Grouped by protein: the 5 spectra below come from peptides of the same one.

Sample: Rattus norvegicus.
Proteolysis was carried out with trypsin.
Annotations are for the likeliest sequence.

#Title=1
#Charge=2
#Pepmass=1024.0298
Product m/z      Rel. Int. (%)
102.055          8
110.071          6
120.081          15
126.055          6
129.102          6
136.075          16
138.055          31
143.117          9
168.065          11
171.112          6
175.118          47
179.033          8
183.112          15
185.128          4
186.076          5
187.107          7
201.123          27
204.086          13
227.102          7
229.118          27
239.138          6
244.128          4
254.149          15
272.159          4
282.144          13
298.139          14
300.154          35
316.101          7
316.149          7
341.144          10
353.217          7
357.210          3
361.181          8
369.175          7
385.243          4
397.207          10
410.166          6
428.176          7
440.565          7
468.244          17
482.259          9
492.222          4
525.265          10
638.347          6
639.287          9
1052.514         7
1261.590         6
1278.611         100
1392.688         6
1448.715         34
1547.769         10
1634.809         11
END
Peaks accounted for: 102.055 is a1; 120.081 is F immonium; 143.117 is internal VA-CO; 171.112 is internal VA; 175.118 is y1; 185.128 is internal AL; 187.107 is internal SV; 201.123 is a2; 227.102 is internal PE; 229.118 is b2; 244.128 is internal SVG; 272.159 is a3; 282.144 is b3-H2O; 300.154 is b3; 341.144 is internal PEN; 357.210 is internal LSVG; 361.181 is y3; 397.207 is internal GIPE; 428.176 is internal PENS; 482.259 is b5-H2O; 492.222 is y4; 638.347 is b7-H2O; 639.287 is y5; 1052.514 is y9; 1261.590 is y11-NH3; 1278.611 is y11; 1448.715 is y13; 1547.769 is y14; 1634.809 is y15
Interpretation: EVALSVGIPENSIVFMADR [0.99]

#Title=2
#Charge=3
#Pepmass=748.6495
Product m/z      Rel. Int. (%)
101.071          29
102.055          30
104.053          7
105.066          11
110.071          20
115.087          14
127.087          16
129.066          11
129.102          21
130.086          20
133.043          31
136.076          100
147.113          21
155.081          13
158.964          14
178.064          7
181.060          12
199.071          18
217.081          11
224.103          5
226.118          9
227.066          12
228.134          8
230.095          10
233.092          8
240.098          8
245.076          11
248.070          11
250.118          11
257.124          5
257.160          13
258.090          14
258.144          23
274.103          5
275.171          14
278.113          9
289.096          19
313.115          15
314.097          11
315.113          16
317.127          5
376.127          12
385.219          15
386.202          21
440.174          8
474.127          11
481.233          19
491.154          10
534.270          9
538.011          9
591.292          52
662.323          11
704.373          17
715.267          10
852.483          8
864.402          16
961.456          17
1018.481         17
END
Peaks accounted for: 101.071 is Q immonium; 102.055 is a1; 104.053 is M immonium; 127.087 is internal GP-CO; 129.102 is y1-H2O; 130.086 is y1-NH3; 133.043 is C(cam) immonium; 136.076 is Y immonium; 147.113 is y1; 155.081 is internal GP; 217.081 is a2; 227.066 is b2-H2O; 228.134 is internal LN; 230.095 is internal PC(+57.02)-CO; 245.076 is b2; 248.070 is internal SC(+57.02); 250.118 is internal NY-CO; 257.124 is internal QQ; 257.160 is y2-H2O; 258.090 is internal PC(+57.02); 258.144 is y2-NH3; 274.103 is internal SEG; 275.171 is y2; 278.113 is internal NY; 289.096 is internal C(+57.02)Q; 314.097 is b3-H2O; 315.113 is internal GPC(+57.02); 317.127 is internal GMQ; 376.127 is internal SC(+57.02)Q; 385.219 is y3-H2O; 386.202 is y3-NH3; 474.127 is b4-H2O; 481.233 is y8++; 491.154 is internal DSC(+57.02)Q; 534.270 is y4; 591.292 is y5; 704.373 is y6; 715.267 is b6-H2O; 864.402 is y7; 961.456 is y8; 1018.481 is y9
Interpretation: EDSC(+57.02)QLNYSEGPC(+57.02)LGMQQK [0.99]

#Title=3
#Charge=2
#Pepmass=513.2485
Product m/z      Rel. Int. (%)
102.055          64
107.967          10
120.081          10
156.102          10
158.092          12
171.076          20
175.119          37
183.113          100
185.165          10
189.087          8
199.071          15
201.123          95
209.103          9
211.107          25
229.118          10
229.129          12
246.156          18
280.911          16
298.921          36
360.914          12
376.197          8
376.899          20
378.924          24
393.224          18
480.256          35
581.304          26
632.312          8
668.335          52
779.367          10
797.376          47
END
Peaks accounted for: 102.055 is a1; 120.081 is F immonium; 158.092 is y1-NH3; 171.076 is internal ST-H2O; 175.119 is y1; 189.087 is internal ST; 201.123 is a2; 211.107 is b2-H2O; 229.118 is b2; 229.129 is y2-NH3; 246.156 is y2; 376.197 is y3-NH3; 393.224 is y3; 480.256 is y4; 581.304 is y5; 668.335 is y6; 779.367 is y7-H2O; 797.376 is y7
Interpretation: EVESTSFAR [0.99]

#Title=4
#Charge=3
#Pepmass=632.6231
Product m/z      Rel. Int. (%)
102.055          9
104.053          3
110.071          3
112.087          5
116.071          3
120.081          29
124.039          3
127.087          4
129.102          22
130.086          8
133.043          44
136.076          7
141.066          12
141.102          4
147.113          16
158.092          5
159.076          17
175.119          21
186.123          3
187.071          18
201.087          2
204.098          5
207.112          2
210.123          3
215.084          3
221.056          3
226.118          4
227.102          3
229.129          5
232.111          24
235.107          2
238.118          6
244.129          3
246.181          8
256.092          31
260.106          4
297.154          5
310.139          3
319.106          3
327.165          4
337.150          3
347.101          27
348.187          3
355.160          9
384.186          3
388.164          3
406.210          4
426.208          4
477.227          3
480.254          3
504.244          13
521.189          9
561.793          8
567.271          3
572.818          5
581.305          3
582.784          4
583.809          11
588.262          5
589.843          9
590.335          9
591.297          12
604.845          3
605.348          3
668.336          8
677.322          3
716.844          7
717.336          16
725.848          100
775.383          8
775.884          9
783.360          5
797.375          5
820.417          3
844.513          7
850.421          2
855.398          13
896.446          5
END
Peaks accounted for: 102.055 is E immonium; 112.087 is R-NH3 immonium; 120.081 is F immonium; 133.043 is C(cam) immonium; 158.092 is y1-NH3; 159.076 is a2; 175.119 is y1; 187.071 is b2; 207.112 is internal SF-CO; 229.129 is y2-NH3; 232.111 is internal C(+57.02)V-CO; 235.107 is internal SF; 260.106 is internal C(+57.02)V; 319.106 is a3; 347.101 is b3; 426.208 is internal PGDR; 480.254 is y4; 504.244 is y9-H2O++; 581.305 is y5; 582.784 is y10-NH3++; 591.297 is y10++; 668.336 is y6; 677.322 is y12++; 716.844 is y13-H2O++; 717.336 is y13-NH3++; 725.848 is y13++; 775.383 is y14++; 775.884 is y14++ M+1; 797.375 is y7; 855.398 is y15++; 896.446 is y8
Interpretation: GEC(+57.02)VPGDREVESTSFAR [0.99]

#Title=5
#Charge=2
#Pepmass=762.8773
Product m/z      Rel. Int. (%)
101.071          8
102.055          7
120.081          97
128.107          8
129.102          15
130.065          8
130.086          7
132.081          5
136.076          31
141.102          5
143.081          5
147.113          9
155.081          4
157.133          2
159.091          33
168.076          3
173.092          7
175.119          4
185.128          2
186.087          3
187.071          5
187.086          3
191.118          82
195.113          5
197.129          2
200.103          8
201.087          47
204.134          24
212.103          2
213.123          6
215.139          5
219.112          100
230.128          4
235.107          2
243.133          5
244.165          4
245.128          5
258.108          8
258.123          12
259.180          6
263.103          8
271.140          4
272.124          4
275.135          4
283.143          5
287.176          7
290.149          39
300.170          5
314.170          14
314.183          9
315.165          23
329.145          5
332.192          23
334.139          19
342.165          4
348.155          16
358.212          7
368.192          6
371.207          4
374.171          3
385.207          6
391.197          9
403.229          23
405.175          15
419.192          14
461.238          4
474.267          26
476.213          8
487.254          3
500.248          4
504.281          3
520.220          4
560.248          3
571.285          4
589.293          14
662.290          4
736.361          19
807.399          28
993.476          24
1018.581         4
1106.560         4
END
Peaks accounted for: 101.071 is Q immonium; 102.055 is E immonium; 120.081 is F immonium; 129.102 is y1-H2O; 130.086 is y1-NH3; 143.081 is internal AA; 147.113 is y1; 159.091 is W immonium; 173.092 is internal AE-CO; 186.087 is internal QG; 187.071 is internal DA; 191.118 is a2; 200.103 is internal AQ; 201.087 is internal AE; 204.134 is y2; 215.139 is internal EL-CO; 219.112 is b2; 230.128 is internal WA-CO; 235.107 is internal FD-CO; 243.133 is internal EL; 258.108 is internal DAA; 258.123 is internal WA; 263.103 is internal FD; 271.140 is internal AAQ; 290.149 is b3; 300.170 is internal LW; 314.170 is internal AEL; 314.183 is y3-H2O; 315.165 is y3-NH3; 332.192 is y3; 334.139 is internal AFD; 348.155 is internal FAE; 371.207 is internal LWA; 391.197 is a4; 403.229 is y4; 405.175 is internal AFDA; 419.192 is b4; 461.238 is internal FAEL; 474.267 is y5; 500.248 is internal AELW; 520.220 is internal WAFD; 571.285 is y6-H2O; 589.293 is y6; 736.361 is y7; 807.399 is y8; 993.476 is y9; 1106.560 is y10
Interpretation: AFAELWAFDAAQGK [0.99]

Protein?
Protein AMBP (Ambp, Q64240).

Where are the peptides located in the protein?
EVALSVGIPENSIVFMADR (166-184), GECVPGDREVESTSFAR (185-201), EVESTSFAR (193-201), EDSCQLNYSEGPCLGMQQK (227-245), AFAELWAFDAAQGK (297-310).

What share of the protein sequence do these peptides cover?
Of the 349 residues in the protein, the peptides cover 69, or 20%.